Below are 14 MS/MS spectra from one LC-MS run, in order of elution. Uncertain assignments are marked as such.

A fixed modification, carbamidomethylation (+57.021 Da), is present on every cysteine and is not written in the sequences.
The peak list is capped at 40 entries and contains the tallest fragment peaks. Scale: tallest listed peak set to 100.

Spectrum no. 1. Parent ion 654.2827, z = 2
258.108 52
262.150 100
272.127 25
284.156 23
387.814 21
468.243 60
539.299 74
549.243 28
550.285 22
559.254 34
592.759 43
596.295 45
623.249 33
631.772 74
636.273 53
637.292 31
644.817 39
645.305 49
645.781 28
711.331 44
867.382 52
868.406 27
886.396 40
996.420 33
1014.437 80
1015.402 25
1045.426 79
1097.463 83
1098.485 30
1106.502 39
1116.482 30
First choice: SPSPVGADSSETSS
Confidence: 85%
What each peak is: b3 272.127 | b5 468.243 | b7 596.295 | precursor-NH3 2+ 645.781 | b8 711.331 | b10-H2O 867.382 | b11-H2O 996.420 | b11 1014.437 | b12-H2O 1097.463

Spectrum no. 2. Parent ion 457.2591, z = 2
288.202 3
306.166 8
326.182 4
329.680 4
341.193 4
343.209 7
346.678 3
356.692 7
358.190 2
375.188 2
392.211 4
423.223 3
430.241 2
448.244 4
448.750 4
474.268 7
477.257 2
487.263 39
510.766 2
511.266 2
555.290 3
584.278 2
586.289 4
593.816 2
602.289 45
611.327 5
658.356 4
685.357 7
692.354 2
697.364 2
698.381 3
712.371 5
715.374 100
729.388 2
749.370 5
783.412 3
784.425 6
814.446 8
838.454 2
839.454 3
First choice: VVLDGSPAR
Confidence: 99%
What each peak is: y3-NH3 326.182 | y3 343.209 | y7 2+ 358.190 | y4 430.241 | precursor-NH3 2+ 448.750 | y5 487.263 | y6-H2O 584.278 | y6 602.289 | y7-H2O 697.364 | y7 715.374 | y8 814.446

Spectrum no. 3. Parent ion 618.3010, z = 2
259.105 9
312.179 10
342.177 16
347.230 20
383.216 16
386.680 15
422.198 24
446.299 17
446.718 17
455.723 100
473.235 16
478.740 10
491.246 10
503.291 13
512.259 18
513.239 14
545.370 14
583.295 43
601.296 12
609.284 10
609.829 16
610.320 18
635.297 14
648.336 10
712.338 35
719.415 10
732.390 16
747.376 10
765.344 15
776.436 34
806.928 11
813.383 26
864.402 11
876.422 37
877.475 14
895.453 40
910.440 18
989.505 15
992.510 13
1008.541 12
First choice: SGNLVYEPNN[+0.9840]K
Confidence: 35%
Next best: SGNLVYEPN[+0.9840]NK - 25%
The peaks do not settle the modification site.
What each peak is, taking the likeliest candidate: b3 259.105 | y4 473.235 | precursor-H2O 2+ 609.284 | y6 765.344 | y7 864.402

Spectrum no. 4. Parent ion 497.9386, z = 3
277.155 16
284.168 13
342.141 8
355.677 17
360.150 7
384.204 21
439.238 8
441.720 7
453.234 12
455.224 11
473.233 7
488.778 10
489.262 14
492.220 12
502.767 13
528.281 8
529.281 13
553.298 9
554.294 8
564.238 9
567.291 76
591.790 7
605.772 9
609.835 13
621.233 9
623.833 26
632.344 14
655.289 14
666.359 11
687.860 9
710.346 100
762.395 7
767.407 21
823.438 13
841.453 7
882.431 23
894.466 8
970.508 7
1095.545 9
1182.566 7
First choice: YLEKPHHVEIQV
Confidence: 99%
What each peak is: b2 277.155 | b7 2+ 453.234 | b8 2+ 502.767 | b9 2+ 567.291 | b10 2+ 623.833 | b11 2+ 687.860

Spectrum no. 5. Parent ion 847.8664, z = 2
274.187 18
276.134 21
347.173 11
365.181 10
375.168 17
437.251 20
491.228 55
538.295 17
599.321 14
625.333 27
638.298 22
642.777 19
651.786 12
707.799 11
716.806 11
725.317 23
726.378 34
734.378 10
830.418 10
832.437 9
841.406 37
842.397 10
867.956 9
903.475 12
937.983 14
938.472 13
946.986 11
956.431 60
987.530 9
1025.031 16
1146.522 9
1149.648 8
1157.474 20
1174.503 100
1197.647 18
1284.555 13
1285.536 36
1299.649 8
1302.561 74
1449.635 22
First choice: GSTFQW[+31.9898]DDTSTYVR
Confidence: 90%
What each peak is: y2 274.187 | FQ internal 276.134 | b4-H2O 375.168 | y3 437.251 | y4 538.295 | y5 625.333 | y10-H2O 2+ 642.777 | y10 2+ 651.786 | y11-NH3 2+ 716.806 | y11 2+ 725.317 | y6 726.378 | y7 841.406 | y8 956.431 | y9-NH3 1157.474 | y9 1174.503 | y10-H2O 1284.555 | y10-NH3 1285.536 | y10 1302.561 | y11 1449.635

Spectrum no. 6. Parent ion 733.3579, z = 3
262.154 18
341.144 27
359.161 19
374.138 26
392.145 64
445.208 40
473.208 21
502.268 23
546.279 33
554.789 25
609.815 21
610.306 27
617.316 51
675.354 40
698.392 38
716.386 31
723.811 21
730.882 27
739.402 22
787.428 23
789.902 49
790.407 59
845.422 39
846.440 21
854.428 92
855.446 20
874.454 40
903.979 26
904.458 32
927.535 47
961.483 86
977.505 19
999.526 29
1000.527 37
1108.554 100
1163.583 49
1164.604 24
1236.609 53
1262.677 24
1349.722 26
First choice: EDFVETQLQFSSAVAHFSR
Confidence: 99%
What each peak is: y2 262.154 | b3-H2O 374.138 | b3 392.145 | b4-H2O 473.208 | y4 546.279 | y10 2+ 554.789 | y11-H2O 2+ 609.815 | y11-NH3 2+ 610.306 | y5 617.316 | y12 2+ 675.354 | y6 716.386 | y13-NH3 2+ 730.882 | y7 787.428 | y14 2+ 789.902 | y14 2+ iso1 790.407 | y15-H2O 2+ 845.422 | y15 2+ 854.428 | y8 874.454 | y9 961.483 | y17 2+ 977.505 | y10 1108.554 | y11 1236.609 | y12 1349.722

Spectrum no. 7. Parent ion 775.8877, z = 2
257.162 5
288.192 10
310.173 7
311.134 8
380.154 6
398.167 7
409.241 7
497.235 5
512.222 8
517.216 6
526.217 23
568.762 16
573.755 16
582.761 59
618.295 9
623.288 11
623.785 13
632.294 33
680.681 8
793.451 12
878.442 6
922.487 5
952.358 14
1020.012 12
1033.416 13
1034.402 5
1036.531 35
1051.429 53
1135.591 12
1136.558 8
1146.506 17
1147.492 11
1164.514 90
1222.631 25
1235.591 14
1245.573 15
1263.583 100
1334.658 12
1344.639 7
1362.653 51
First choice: EAQSVNEGDVLVVLG with a sodium ion in place of a proton (+21.982 Da); the site is not settled
Confidence: 90%
What each peak is: y3 288.192 | b3-H2O 311.134 | b4-H2O 398.167 | b5-H2O 497.235 | y9 922.487 | b9 952.358 | b10-H2O 1033.416 | b10-NH3 1034.402 | y10 1036.531 | b10 1051.429 | y11 1135.591 | b11-H2O 1146.506 | b11-NH3 1147.492 | b11 1164.514 | y12 1222.631 | a12 1235.591 | b12-H2O 1245.573 | b12 1263.583 | a13 1334.658 | b13-H2O 1344.639 | b13 1362.653

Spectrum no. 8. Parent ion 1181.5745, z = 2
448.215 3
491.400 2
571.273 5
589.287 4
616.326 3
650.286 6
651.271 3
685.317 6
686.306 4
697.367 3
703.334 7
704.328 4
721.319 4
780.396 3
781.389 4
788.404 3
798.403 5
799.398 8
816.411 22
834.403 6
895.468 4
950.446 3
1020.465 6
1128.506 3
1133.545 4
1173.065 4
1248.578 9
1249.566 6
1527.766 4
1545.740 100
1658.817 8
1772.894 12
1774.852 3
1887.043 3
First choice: AETSSLNIPTVDLADLASDDSAR selected as M+1
Confidence: 90%
What each peak is: y4 448.215 | b6-H2O 571.273 | b6 589.287 | y6 650.286 | b7-H2O 685.317 | b7-NH3 686.306 | b7 703.334 | y7 721.319 | b8-H2O 798.403 | b8-NH3 799.398 | b8 816.411 | y8 834.403 | b9-H2O 895.468 | y10 1020.465 | y11 1133.545 | y12 1248.578 | b15 1527.766 | y15 1545.740 | y16 1658.817 | y17 1772.894

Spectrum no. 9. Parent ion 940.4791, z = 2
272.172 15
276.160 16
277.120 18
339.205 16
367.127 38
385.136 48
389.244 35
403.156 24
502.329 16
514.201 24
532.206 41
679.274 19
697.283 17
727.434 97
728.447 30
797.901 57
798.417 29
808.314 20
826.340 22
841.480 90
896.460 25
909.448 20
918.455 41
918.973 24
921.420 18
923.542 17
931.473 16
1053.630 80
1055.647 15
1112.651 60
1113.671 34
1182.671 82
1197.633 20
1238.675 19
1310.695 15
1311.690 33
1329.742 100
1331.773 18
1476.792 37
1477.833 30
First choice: EDGTFFEIVNPQILEK selected as M+1
Confidence: 99%
What each peak is: y2 276.160 | FE internal 277.120 | PQI internal 339.205 | b4-H2O 385.136 | y3 389.244 | y4 502.329 | b5-H2O 532.206 | b6-H2O 679.274 | b6 697.283 | y6 727.434 | b7-H2O 808.314 | b7 826.340 | y7 841.480 | precursor-NH3 2+ 931.473 | y9 1053.630 | y10 1182.671 | y11 1329.742 | y12 1476.792

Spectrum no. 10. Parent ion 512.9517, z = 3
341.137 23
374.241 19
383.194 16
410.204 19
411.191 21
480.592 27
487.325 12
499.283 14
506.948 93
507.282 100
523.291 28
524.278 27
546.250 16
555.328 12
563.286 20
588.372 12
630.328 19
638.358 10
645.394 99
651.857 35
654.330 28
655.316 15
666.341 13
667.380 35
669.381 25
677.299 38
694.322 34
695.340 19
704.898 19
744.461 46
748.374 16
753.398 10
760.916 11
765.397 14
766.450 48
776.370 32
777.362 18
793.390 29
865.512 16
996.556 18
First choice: QADLLMVVGTINLK + a sodium ion in place of a proton (+21.982 Da) (site open)
Confidence: 90%
What each peak is: y3 374.241 | y4 487.325 | precursor-H2O 3+ 506.948 | precursor-NH3 3+ 507.282 | b5-NH3 546.250 | b5 563.286 | y5 588.372 | y6 645.394 | y12 2+ 669.381 | b6-NH3 677.299 | b6 694.322 | y13 2+ 704.898 | y7 744.461 | a7 765.397 | b7-NH3 776.370 | b7 793.390

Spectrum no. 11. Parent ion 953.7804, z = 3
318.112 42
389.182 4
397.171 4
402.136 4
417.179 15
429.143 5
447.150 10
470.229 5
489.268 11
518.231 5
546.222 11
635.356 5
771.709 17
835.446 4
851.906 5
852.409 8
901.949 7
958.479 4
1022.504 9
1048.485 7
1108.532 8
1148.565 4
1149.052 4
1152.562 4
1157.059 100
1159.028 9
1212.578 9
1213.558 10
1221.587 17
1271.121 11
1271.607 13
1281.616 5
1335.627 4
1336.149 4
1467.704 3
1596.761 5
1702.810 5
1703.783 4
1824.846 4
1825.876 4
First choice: GMEVEPGDELVFQIFYRDEDAAEAK selected as M+1
Confidence: 90%
What each peak is: b3 318.112 | b4 417.179 | y5 489.268 | a5 518.231 | b5 546.222 | y14 2+ 851.906 | y14 2+ iso1 852.409 | y17 2+ 1022.504 | y19 2+ 1108.532 | y20 2+ 1157.059 | y21-H2O 2+ 1212.578 | y21 2+ 1221.587 | y22 2+ 1271.121 | y23 2+ 1335.627 | y14 1702.810

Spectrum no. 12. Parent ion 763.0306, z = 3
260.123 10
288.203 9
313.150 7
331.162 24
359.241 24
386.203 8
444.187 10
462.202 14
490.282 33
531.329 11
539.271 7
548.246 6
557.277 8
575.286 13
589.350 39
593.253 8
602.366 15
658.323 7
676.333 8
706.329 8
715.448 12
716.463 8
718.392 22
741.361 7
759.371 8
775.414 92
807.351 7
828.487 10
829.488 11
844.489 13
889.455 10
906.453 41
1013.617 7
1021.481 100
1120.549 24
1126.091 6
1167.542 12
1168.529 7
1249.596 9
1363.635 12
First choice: STAAMLTTFNEVDMGEVMALR
Confidence: 99%
What each peak is: b3 260.123 | y2 288.203 | b4-H2O 313.150 | b4 331.162 | y3 359.241 | b5 462.202 | y4 490.282 | b6-H2O 557.277 | b6 575.286 | y5 589.350 | b7-H2O 658.323 | b7 676.333 | y6 718.392 | b8-H2O 759.371 | y7 775.414 | y8 906.453 | y9 1021.481 | y10 1120.549 | b11 1167.542 | y11 1249.596 | y12 1363.635

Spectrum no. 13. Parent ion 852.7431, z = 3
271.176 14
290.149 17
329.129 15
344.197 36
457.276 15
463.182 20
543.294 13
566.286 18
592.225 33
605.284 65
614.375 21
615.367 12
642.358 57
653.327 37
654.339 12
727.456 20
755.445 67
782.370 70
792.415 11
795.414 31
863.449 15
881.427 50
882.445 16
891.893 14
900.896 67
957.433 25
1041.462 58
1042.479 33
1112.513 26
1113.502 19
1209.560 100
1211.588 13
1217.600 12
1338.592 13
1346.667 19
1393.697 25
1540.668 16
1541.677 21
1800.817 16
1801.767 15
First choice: AGGLPFVLPYSDEPACVESYLDR selected as M+1
Confidence: 99%
What each peak is: y2 290.149 | PAC internal 329.129 | PFV internal 344.197 | PYSD internal 463.182 | b6 543.294 | y4 566.286 | PYSDE internal 592.225 | y10 2+ 605.284 | b7 642.358 | y5 653.327 | a8 727.456 | b8 755.445 | y6 782.370 | y7 881.427 | y15-H2O 2+ 891.893 | y15 2+ 900.896 | y16 2+ 957.433 | y8 1041.462 | y9 1112.513 | y10 1209.560 | b12 1217.600 | y11 1338.592 | b13 1346.667 | y13 1540.668 | y13 iso1 1541.677

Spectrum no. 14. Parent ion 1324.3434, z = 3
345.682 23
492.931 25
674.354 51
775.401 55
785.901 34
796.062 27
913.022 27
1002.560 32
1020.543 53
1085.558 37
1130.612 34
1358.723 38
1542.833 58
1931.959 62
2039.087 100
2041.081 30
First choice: TTDVTGSVKLPENVEMVMPGDNIAIEVELITPVAMEK selected as M+1
Confidence: 90%
What each peak is: y6 674.354 | y7 775.401 | b15 2+ 785.901 | y20 2+ 1085.558 | y10 1130.612 | y12 1358.723 | y14 1542.833 | b18 1931.959 | y19 2039.087

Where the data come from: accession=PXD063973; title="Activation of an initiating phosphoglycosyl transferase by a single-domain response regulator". The sample originates from Myxococcus xanthus DK 1622. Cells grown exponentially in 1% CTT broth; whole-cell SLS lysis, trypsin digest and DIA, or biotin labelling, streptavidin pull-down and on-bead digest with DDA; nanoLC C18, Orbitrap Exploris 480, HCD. Proteolytic enzyme: trypsin. Fragmentation by HCD; spectra measured on Orbitrap Exploris 480.